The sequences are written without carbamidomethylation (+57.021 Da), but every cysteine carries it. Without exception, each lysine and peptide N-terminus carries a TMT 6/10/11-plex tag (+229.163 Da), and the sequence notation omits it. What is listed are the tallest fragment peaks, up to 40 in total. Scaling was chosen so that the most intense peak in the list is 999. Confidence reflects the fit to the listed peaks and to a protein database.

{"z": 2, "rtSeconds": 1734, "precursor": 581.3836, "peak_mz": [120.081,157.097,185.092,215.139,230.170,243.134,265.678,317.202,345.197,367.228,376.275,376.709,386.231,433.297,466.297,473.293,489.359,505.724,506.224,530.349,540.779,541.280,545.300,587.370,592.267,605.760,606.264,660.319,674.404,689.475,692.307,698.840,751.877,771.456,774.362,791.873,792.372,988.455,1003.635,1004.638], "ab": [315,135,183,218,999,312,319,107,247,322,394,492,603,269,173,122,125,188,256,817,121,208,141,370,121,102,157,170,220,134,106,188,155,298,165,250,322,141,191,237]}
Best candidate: SGVTVLK (confidence 90%)
PTMs: only the fixed ones; Formula: C47[13C]8H98N10[15N]2O14; Theoretical neutral mass: 1160.7535 Da; Matched intensity: 18%; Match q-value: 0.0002
Peak assignments: whole tag 230.170, b1 317.202, y1 376.275, b3 473.293, y2 489.359, y4 689.475

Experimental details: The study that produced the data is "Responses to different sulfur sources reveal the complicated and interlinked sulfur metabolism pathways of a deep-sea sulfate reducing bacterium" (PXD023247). Organism of origin: Oceanidesulfovibrio marinus. The sample: run type: fraction series; strain: CS1; material: cells. Proteolysis was carried out with trypsin. The instrument in this experiment was Q Exactive Plus; ions were fragmented by HCD.